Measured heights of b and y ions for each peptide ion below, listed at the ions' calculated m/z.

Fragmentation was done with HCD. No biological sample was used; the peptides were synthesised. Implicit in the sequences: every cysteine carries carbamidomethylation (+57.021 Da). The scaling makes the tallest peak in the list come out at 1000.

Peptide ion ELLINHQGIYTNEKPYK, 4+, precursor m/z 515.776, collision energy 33
147.113   1000 "y1"
243.134   470 "b2"
268.166   130 "y4 2+"
310.176   230 "y2"
389.708   110 "y6 2+"
407.229   990 "y3"
440.232   350 "y7 2+"
493.253   560 "y12 3+"
521.764   270 "y8 2+"
531.267   820 "y13 3+"
535.324   260 "y4"
568.962   430 "y14 3+"
578.306   110 "y9 2+"
606.656   200 "y15 3+"
606.817   290 "y10 2+"
664.366   450 "y5"
670.846   180 "y11 2+"
739.375   340 "y12 2+"
778.409   700 "y6"
796.397   230 "y13 2+"
879.457   550 "y7"
1042.520   310 "y8"
1212.626   110 "y10"
1340.684   110 "y11"

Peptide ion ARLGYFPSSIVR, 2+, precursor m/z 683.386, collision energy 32
175.119   1000 "y1"
228.146   310 "b2"
274.187   70 "y2"
329.698   40 "y6 2+"
341.230   70 "b3"
387.271   40 "y3"
403.232   60 "y7 2+"
446.737   30 "b8 2+"
490.253   30 "b9 2+"
561.314   120 "b5"
596.330   30 "b11 2+"
647.867   80 "y11 2+"
658.388   810 "y6"
708.383   370 "b6"
805.457   460 "y7"
892.468   90 "b8"
968.520   190 "y8"
979.500   300 "b9"
1025.542   530 "y9"
1092.584   290 "b10"
1138.625   570 "y10"
1191.652   250 "b11"

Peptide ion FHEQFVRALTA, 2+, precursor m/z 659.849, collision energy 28
191.103   90 "y2"
285.135   1000 "b2"
375.224   30 "y4"
414.177   270 "b3"
472.741   50 "b7 2+"
508.259   220 "b8 2+"
531.325   110 "y5"
542.236   60 "b4"
564.801   230 "b9 2+"
586.315   550 "y10 2+"
615.325   230 "b10 2+"
630.393   100 "y6"
689.304   40 "b5"
777.462   150 "y7"
788.373   40 "b6"
905.520   290 "y8"
1015.511   30 "b8"
1034.563   730 "y9"
1128.595   40 "b9"

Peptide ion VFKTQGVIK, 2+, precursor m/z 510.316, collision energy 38
147.113   910 "y1"
247.144   90 "b2"
260.197   360 "y2"
387.248   160 "y7 2+"
416.287   270 "y4"
460.782   100 "y8 2+"
544.345   150 "y5"
645.393   1000 "y6"
661.367   140 "b6"
760.435   100 "b7"
773.488   560 "y7"
920.556   190 "y8"

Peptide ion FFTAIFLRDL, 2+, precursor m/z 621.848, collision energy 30
132.102   30 "y1"
247.129   30 "y2"
295.144   450 "b2"
332.195   20 "y5 2+"
388.737   20 "y6 2+"
396.192   190 "b3"
403.230   140 "y3"
467.229   70 "b4"
516.314   240 "y4"
548.313   30 "y9 2+"
580.313   30 "b5"
663.382   820 "y5"
776.466   540 "y6"
847.504   480 "y7"
948.551   1000 "y8"
1095.620   70 "y9"

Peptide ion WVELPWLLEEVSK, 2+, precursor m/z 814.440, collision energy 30
147.113   30 "y1"
234.145   100 "y2"
286.155   710 "b2"
333.213   40 "y3"
415.198   780 "b3"
462.256   120 "y4"
528.282   90 "b4"
550.803   120 "y9 2+"
591.298   150 "y5"
607.345   20 "y10 2+"
625.334   20 "b5"
704.383   200 "y6"
817.467   150 "y7"
1003.546   100 "y8"
1100.599   1000 "y9"
1213.683   130 "y10"
1342.725   260 "y11"
1441.794   40 "y12"

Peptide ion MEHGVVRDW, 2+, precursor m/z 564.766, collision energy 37
205.097   80 "y1"
261.090   40 "b2"
320.124   40 "y2"
398.149   110 "b3"
434.725   460 "y7 2+"
455.171   40 "b4"
462.721   10 "b8 2+"
476.225   60 "y3"
499.246   20 "y8 2+"
554.239   20 "b5"
575.294   130 "y4"
674.362   150 "y5"
731.383   1000 "y6"
868.442   210 "y7"
997.485   60 "y8"

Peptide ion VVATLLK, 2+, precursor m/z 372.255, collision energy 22
147.113   20 "y1"
199.144   230 "b2"
260.197   40 "y2"
322.721   10 "y6 2+"
373.281   20 "y3"
474.329   50 "y4"
545.366   1000 "y5"
644.434   260 "y6"

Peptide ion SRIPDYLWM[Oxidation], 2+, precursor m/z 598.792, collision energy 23
166.053   630 "y1"
244.140   30 "b2"
352.133   740 "y2"
357.224   130 "b3"
423.229   40 "b7 2+"
465.217   100 "y3"
516.269   130 "b8 2+"
569.304   70 "b5"
628.280   30 "y4"
732.367   190 "b6"
840.360   110 "y6"
845.452   1000 "b7"
953.444   20 "y7"
1031.531   720 "b8"